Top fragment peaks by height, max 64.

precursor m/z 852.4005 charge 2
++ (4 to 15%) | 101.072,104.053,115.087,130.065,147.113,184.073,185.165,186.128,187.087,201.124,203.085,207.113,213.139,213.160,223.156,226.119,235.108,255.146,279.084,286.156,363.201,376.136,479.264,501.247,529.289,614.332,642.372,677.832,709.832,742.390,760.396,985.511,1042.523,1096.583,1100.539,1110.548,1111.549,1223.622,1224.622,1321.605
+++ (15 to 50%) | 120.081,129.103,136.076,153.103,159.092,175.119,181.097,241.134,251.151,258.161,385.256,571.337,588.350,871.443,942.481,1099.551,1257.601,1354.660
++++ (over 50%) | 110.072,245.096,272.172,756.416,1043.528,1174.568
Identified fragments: 104.053 [immonium M] | 159.092 [immonium W] | 175.119 [y1+] | 255.146 [y2-NH3+] | 258.161 [a2+] | 272.172 [y2+] | 286.156 [b2+] | 376.136 [internal PM[+15.9949]M] | 385.256 [y3+] | 571.337 [y4+] | 642.372 [y5+] | 677.832 [y12-CH4SO++] | 709.832 [y12++] | 756.416 [y6+] | 871.443 [y7+] | 942.481 [y8+] | 1043.528 [y9+] | 1174.568 [y10+] | 1257.601 [y11-CH4SO+] | 1321.605 [y11+] | 1354.660 [y12-CH4SO+]
Best match: WVPM[+15.9949]MTADNAWLPR
Match confidence: very high, 98%
PTMs: oxidation on M4; Molecular formula: C77H114N20O20S2; Precursor error: -5.6 ppm; Bond coverage: 12 of 13; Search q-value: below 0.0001; Protein: Elongation factor 3 (NCU07922, Q7S9Z6); Protein positions: 841-854; Taxon: Neurospora crassa

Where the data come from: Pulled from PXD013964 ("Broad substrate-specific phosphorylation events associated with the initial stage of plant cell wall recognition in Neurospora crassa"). The sample material stems from Neurospora crassa. Conditions of this sample: strain: FGSC 2489; genotype: wild type; medium: Vogel's salts, pre-grown on 2% sucrose; treatment: D-galacturonic acid + L-rhamnose; dose: 1 mM each; time: 2 minute. Protein digestion was performed with trypsin. For these measurements the instrument was Q Exactive.